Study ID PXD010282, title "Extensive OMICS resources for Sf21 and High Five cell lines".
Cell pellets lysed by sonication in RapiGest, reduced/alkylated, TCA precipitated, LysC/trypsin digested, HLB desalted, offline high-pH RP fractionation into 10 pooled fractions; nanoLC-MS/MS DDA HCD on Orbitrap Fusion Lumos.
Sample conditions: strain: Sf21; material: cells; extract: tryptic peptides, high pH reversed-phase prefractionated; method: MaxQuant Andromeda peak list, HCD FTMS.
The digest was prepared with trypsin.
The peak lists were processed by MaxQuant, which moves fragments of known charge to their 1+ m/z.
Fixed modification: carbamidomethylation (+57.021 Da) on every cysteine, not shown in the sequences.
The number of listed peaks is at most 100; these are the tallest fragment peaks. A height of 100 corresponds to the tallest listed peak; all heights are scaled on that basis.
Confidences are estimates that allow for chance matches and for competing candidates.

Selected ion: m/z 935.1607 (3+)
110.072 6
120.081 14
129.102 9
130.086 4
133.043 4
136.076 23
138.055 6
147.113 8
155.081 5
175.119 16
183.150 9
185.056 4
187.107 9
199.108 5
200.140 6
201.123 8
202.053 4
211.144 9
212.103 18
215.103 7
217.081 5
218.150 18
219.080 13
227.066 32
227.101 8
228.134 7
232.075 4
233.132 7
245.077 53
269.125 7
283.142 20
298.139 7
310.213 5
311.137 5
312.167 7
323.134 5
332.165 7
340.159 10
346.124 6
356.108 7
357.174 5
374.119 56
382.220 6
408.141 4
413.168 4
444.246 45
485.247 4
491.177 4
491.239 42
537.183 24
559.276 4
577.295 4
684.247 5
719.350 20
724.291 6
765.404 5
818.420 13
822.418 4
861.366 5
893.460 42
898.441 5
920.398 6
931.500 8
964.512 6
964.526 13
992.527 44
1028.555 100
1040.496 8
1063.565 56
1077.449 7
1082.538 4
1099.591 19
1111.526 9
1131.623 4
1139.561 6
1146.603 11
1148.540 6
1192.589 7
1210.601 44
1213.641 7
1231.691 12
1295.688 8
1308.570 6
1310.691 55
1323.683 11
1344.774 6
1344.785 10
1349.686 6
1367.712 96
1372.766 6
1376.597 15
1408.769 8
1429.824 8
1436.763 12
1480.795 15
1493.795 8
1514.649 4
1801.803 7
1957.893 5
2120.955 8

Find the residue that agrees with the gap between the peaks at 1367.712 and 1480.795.
Gap 113.083: leucine or isoleucine (L/I), residue mass 113.084.

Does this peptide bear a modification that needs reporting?
Affirmative: oxidation on M14.

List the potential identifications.
GPARPTGGAGAVAM[Oxidation]LIGPNAPLVLDCGVR
Certainty: very high
Alternatives: -

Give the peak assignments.
175.12	y1 +R
491.24	y4 +CGV
719.35	y6 +LD
818.42	y7 +V
931.50	y8 +L
1028.56	y9 +P
1099.59	y10 +A
1213.64	y11 +N
1310.69	y12 +P
1367.71	y13 +G
1480.80	y14 +I
155.08	b2 +GP
382.22	b4 +AR
765.40	b9
822.42	b10 +G
893.46	b11 +A
992.53	b12 +V
1063.57	b13 +A
1210.60	b14 +M[Oxidation]
1323.68	b15 +L
1436.76	b16 +I
1493.80	b17 +G
1146.60	b14-CH4SO
1192.59	b14-H2O
1372.77	b16-CH4SO
964.53	a12
1295.69	a15
1408.77	a16
183.15	int. PL-CO
199.11	int. PT
211.14	int. PL
212.10	int. PN
219.08	int. AM[Oxidation]
228.13	int. GAV
269.13	int. GPN
283.14	int. PNA
310.21	int. PLV
332.17	int. AM[Oxidation]L
340.16	int. GPNA
133.04	imm. C(cam)

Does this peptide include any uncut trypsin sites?
No missed sites.

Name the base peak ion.
Ion: y9. m/z: 1028.555. Corresponds to the last 9 residues (PLVLDCGVR), charge 1+.